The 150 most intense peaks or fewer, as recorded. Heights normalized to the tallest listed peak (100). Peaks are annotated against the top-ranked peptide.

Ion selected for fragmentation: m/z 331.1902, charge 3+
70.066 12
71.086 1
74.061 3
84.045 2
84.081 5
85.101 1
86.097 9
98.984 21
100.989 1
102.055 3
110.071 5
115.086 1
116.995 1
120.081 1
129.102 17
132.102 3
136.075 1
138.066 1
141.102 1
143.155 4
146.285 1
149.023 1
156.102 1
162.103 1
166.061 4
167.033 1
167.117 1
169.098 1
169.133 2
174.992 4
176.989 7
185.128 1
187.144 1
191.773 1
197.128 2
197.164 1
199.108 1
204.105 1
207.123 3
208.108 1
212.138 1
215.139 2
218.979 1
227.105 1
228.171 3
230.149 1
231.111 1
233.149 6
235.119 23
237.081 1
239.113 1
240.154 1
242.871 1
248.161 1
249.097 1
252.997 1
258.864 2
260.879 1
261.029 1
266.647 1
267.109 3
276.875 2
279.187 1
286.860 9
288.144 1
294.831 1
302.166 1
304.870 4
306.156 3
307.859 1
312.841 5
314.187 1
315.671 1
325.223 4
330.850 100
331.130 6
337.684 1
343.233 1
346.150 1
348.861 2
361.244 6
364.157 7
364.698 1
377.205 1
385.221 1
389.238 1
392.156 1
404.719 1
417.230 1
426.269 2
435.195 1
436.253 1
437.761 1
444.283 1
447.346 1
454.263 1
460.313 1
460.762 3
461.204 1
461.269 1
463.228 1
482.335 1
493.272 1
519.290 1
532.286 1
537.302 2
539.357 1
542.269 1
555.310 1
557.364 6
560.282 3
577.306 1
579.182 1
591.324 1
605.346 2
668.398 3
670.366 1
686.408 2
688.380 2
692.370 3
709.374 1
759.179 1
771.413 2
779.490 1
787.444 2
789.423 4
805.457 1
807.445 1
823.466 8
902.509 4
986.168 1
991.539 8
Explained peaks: Imm-P at 70.066 | Imm-T at 74.061 | Imm-E-18 at 84.045 | Imm-K-17 at 84.081 | Imm-L/I at 86.097 | Imm-E at 102.055 | Imm-H at 110.071 | y1 at 132.102 | a2 at 141.102 | b2 at 169.098 | y2-18 at 215.139 | y2 at 233.149 | y5^2 at 279.187 | b3-18 at 288.144 | b3 at 306.156 | int PVK at 325.223 | y3-18 at 343.233 | y3 at 361.244 | int PVKT at 426.269 | b4 at 435.195 | int EPVK at 454.263 | y4 at 460.313 | y8^2 at 460.762 | int HEPV at 463.228 | y5-18 at 539.357 | y5 at 557.364 | int PHEPV at 560.282 | y6-18 at 668.398 | y6 at 686.408 | int PHEPVK at 688.380 | y7-18 at 805.457 | y7 at 823.466 | y8-18 at 902.509
Putative peptide: APHEPVKTL
Assignment confidence: very high, 99%
Mods: none
Precursor mass error: -1.1 ppm
Organism: Homo sapiens
Measured neutral mass: 990.549 Da

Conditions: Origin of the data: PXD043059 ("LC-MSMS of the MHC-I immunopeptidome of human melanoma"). The biological material was derived from Homo sapiens. Measurement was carried out with no protease digestion. The instrument used was orbitrap.